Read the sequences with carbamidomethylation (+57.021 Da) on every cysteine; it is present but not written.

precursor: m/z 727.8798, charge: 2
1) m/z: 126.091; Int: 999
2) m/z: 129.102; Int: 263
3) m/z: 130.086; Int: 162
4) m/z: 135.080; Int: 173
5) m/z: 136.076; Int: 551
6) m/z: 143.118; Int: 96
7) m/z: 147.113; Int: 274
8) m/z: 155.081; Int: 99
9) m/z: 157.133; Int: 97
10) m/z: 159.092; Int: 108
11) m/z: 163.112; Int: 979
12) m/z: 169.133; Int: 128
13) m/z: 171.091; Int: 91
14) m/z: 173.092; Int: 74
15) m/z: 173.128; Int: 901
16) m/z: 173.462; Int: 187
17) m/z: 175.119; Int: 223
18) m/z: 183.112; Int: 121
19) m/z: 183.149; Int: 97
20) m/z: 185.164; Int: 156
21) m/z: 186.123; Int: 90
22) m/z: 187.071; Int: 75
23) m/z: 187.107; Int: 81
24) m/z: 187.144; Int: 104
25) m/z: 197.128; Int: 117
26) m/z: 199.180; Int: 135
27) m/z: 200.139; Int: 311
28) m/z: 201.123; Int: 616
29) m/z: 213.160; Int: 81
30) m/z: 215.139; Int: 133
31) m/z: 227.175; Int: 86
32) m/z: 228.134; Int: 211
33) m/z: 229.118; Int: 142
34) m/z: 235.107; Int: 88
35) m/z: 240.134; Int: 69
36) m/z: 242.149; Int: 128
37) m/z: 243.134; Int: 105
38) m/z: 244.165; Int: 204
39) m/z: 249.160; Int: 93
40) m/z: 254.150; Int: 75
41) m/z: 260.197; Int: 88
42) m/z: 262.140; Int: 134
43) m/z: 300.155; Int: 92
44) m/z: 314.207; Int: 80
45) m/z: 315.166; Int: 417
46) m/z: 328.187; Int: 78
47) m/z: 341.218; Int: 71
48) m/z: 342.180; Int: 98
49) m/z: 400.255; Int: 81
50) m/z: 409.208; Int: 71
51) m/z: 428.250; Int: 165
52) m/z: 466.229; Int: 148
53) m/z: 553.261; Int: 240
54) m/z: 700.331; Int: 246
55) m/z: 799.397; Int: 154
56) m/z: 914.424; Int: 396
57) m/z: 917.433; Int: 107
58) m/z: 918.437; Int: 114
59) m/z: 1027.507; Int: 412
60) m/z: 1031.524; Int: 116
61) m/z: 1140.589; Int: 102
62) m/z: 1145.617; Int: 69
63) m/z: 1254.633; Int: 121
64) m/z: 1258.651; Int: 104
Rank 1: SLNLLDVFSGFDK, 0.99
Elemental formula: C67H103N15O21 | Intensity explained: 42% | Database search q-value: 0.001 | Cleavage: one end was not made by the enzyme | Residues the ladder does not order: S1-L2
Peak labels:
1) m/z: 126.091; Int: 999 ?
2) m/z: 129.102; Int: 263 y1-H2O
3) m/z: 130.086; Int: 162 y1-NH3
4) m/z: 135.080; Int: 173 ?
5) m/z: 136.076; Int: 551 ?
6) m/z: 143.118; Int: 96 ?
7) m/z: 147.113; Int: 274 y1
8) m/z: 155.081; Int: 99 ?
9) m/z: 157.133; Int: 97 ?
10) m/z: 159.092; Int: 108 ?
11) m/z: 163.112; Int: 979 ?
12) m/z: 169.133; Int: 128 ?
13) m/z: 171.091; Int: 91 ?
14) m/z: 173.092; Int: 74 ?
15) m/z: 173.128; Int: 901 a2
16) m/z: 173.462; Int: 187 ?
17) m/z: 175.119; Int: 223 ?
18) m/z: 183.112; Int: 121 b2-H2O
19) m/z: 183.149; Int: 97 ?
20) m/z: 185.164; Int: 156 ?
21) m/z: 186.123; Int: 90 ?
22) m/z: 187.071; Int: 75 ?
23) m/z: 187.107; Int: 81 ?
24) m/z: 187.144; Int: 104 ?
25) m/z: 197.128; Int: 117 ?
26) m/z: 199.180; Int: 135 ?
27) m/z: 200.139; Int: 311 ?
28) m/z: 201.123; Int: 616 b2
29) m/z: 213.160; Int: 81 ?
30) m/z: 215.139; Int: 133 ?
31) m/z: 227.175; Int: 86 ?
32) m/z: 228.134; Int: 211 ?
33) m/z: 229.118; Int: 142 ?
34) m/z: 235.107; Int: 88 ?
35) m/z: 240.134; Int: 69 ?
36) m/z: 242.149; Int: 128 ?
37) m/z: 243.134; Int: 105 ?
38) m/z: 244.165; Int: 204 ?
39) m/z: 249.160; Int: 93 ?
40) m/z: 254.150; Int: 75 ?
41) m/z: 260.197; Int: 88 ?
42) m/z: 262.140; Int: 134 y2
43) m/z: 300.155; Int: 92 ?
44) m/z: 314.207; Int: 80 ?
45) m/z: 315.166; Int: 417 b3
46) m/z: 328.187; Int: 78 int. LDV
47) m/z: 341.218; Int: 71 int. LNL
48) m/z: 342.180; Int: 98 ?
49) m/z: 400.255; Int: 81 a4
50) m/z: 409.208; Int: 71 y3
51) m/z: 428.250; Int: 165 b4
52) m/z: 466.229; Int: 148 y4
53) m/z: 553.261; Int: 240 y5
54) m/z: 700.331; Int: 246 y6
55) m/z: 799.397; Int: 154 y7
56) m/z: 914.424; Int: 396 y8
57) m/z: 917.433; Int: 107 ?
58) m/z: 918.437; Int: 114 ?
59) m/z: 1027.507; Int: 412 y9
60) m/z: 1031.524; Int: 116 ?
61) m/z: 1140.589; Int: 102 y10
62) m/z: 1145.617; Int: 69 ?
63) m/z: 1254.633; Int: 121 y11
64) m/z: 1258.651; Int: 104 ?

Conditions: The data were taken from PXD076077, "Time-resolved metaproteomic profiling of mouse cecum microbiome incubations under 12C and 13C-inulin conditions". Digestion: trypsin. Instrument: Orbitrap Fusion, HCD.